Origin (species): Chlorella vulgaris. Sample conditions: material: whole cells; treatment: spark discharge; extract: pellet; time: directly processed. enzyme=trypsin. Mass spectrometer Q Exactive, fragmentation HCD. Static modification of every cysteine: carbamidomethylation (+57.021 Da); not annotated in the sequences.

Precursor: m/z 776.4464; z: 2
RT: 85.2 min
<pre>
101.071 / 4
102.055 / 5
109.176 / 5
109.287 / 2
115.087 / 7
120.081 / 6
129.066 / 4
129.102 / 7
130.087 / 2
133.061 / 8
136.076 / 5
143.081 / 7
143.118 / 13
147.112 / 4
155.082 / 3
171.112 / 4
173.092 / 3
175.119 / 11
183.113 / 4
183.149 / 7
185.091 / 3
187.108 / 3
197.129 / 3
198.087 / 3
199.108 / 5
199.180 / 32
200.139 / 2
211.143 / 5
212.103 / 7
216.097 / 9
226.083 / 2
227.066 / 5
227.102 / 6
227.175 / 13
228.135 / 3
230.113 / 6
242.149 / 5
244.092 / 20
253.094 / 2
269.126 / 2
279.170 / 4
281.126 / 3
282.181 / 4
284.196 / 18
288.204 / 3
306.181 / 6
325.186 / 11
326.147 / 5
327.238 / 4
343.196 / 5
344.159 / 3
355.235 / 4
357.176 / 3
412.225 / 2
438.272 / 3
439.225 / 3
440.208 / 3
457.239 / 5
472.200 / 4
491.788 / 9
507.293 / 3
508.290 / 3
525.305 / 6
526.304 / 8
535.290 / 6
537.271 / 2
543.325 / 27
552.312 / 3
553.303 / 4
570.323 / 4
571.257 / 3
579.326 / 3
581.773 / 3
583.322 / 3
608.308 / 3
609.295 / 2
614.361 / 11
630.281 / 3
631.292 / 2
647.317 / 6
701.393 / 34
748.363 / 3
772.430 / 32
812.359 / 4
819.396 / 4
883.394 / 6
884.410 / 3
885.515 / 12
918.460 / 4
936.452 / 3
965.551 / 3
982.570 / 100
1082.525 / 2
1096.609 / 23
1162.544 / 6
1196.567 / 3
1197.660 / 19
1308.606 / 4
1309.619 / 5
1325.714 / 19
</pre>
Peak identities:
y1 +R 175.119
y2 +I 288.204
y5 +PGT 543.325
y6 +A 614.361
y7 +S 701.393
y8 +A 772.430
y9 +L 885.515
y10 +P 982.570
y10++ 491.788
y11 +N 1096.609
y12 +T 1197.660
y14 +GA 1325.714
b2 +LI 227.175
b3 +G 284.196
b4 +A 355.235
b6 +TN 570.323
b5-H2O 438.272
b6-H2O 552.312
b6-NH3 553.303
a2 199.180
a4 327.238
internal GA-CO 101.071
internal GA 129.066
internal IG-CO 143.118
internal PG 155.082
internal IG 171.112
internal AT 173.092
internal PL-CO 183.149
internal TN-H2O 198.087
internal PL 211.143
internal NP 212.103
internal TN 216.097
internal GAT 230.113
internal IGA 242.149
internal PLA 282.181
internal NPL 325.186
internal IGAT 343.196
internal GATN 344.159
Assignment: LIGATNPLASAPGTIR (0.99)
Calculated monoisotopic mass: 1550.8780 Da; Error: +0.1 ppm; Bond coverage: 12 of 15; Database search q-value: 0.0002; Source protein: Nucleoside diphosphate kinase (D9Q98_001017, A0A9D4Z1R2); Taxon: Chlorella vulgaris; Measured neutral mass: 1550.878 Da; Stretches of unproven order: P12-T14